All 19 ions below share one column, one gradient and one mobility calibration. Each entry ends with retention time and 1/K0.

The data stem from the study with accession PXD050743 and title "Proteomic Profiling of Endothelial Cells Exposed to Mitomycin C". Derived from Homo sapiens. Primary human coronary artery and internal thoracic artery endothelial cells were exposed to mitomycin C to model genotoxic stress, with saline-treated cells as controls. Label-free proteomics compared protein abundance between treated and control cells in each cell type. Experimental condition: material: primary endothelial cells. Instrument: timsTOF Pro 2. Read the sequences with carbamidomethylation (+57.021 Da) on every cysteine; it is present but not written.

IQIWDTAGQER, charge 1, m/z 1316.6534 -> 1/K0 1.535, RT 28.2 min
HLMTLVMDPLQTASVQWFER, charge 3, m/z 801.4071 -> 1/K0 1.030, RT 60.6 min
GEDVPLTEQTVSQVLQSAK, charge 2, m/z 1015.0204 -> 1/K0 1.242, RT 49.9 min
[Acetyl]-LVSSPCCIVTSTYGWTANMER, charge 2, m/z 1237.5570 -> 1/K0 1.271, RT 51.6 min
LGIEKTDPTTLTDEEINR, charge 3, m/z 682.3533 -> 1/K0 0.868, RT 28.4 min
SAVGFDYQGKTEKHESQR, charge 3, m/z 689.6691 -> 1/K0 0.922, RT 9.5 min
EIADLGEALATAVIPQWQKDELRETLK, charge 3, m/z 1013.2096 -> 1/K0 1.131, RT 59.9 min
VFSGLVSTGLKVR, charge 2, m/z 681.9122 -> 1/K0 1.039, RT 33.6 min
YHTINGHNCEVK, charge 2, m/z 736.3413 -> 1/K0 0.980, RT 6.8 min
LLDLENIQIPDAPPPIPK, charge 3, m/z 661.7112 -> 1/K0 0.993, RT 58.1 min
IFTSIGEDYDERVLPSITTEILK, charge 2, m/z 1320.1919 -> 1/K0 1.425, RT 57.6 min
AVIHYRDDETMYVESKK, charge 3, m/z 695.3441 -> 1/K0 0.955, RT 15.0 min
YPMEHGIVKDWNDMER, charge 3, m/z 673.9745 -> 1/K0 0.905, RT 27.7 min
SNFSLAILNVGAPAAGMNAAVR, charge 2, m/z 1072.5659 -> 1/K0 1.187, RT 57.3 min
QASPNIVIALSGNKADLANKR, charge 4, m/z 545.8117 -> 1/K0 0.841, RT 31.7 min
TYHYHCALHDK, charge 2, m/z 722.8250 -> 1/K0 0.993, RT 6.8 min
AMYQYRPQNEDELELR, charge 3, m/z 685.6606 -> 1/K0 0.876, RT 26.5 min
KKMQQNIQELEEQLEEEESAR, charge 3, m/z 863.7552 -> 1/K0 0.944, RT 36.4 min
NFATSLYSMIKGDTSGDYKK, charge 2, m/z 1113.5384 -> 1/K0 1.247, RT 49.8 min